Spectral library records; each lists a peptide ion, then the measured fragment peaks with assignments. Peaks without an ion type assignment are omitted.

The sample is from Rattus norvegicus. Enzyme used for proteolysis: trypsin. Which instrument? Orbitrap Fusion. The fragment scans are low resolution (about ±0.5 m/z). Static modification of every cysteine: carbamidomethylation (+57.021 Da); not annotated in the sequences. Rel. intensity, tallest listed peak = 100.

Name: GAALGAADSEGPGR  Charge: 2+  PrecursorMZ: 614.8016
mz[129.1]=66 [b2],
mz[172.1]=14 [a3],
mz[175.1]=13 [y1],
mz[200.2]=76 [b3],
mz[285.1]=11 [a4],
mz[313.1]=7 [b4],
mz[329.1]=16 [y3],
mz[352.2]=11 [b5-H2O],
mz[369.2]=16 [y4-NH3],
mz[370.2]=11 [b5],
mz[386.3]=39 [y4],
mz[387.2]=8 [y4 13C],
mz[602.3]=42 [y6],
mz[603.1]=15 [y6 13C],
mz[717.2]=22 [y7],
mz[788.3]=42 [y8],
mz[789.2]=12 [y8 13C],
mz[859.4]=27 [y9],
mz[860.4]=7 [y9 13C],
mz[899.4]=12 [y10-NH3],
mz[916.4]=100 [y10],
mz[917.5]=40 [y10 13C],
mz[1029.5]=11 [y11],
mz[1030.4]=6 [y11 13C]
Assignment confidence: 99%